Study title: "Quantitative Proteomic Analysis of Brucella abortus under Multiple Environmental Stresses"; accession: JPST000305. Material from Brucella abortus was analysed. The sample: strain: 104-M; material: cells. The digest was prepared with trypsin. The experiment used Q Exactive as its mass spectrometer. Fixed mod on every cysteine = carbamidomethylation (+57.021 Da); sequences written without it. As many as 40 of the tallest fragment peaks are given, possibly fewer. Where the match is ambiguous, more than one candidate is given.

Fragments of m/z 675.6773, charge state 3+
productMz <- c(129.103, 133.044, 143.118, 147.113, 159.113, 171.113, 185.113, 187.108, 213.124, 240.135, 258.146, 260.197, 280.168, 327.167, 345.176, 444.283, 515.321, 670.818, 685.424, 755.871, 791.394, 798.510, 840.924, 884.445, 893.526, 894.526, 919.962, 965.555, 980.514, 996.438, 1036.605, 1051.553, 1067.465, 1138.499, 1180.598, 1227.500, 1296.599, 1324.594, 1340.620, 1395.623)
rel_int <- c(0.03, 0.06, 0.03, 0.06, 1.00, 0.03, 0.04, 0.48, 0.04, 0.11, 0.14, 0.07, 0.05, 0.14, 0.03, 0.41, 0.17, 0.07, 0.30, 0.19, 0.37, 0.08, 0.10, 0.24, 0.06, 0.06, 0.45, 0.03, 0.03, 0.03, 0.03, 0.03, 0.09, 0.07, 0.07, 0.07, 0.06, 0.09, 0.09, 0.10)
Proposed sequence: SVASVAGLCEACIGIAPSLK with a sodium ion in place of a proton (+21.982 Da); the site is not settled
Match probability: 90%
Protein: Malate dehydrogenase (mdh, Q57AX1)
Neutral mass: 2024.010 Da
Labelled peaks:
* 159.113 = a2
* 187.108 = b2
* 919.962 = y18(2+)
* 444.283 = y4
* 791.394 = y15(2+)
* 685.424 = y7
* 884.445 = y17(2+)
* 755.871 = y14(2+)
* 515.321 = y5
* 258.146 = b3
* 327.167 = b4-H2O
* 240.135 = b3-H2O
* 840.924 = y16(2+)
* 1340.620 = b13
* 1067.465 = b11
* 798.510 = y8
* 1180.598 = y11
* 670.818 = y12(2+)
* 1227.500 = b12
* 260.197 = y2
* 147.113 = y1
* 133.044 = immonium C(cam)
* 129.103 = y1-H2O
* 171.113 = int(VA)
* 143.118 = int(VA-CO)
* 345.176 = b4
* 996.438 = b10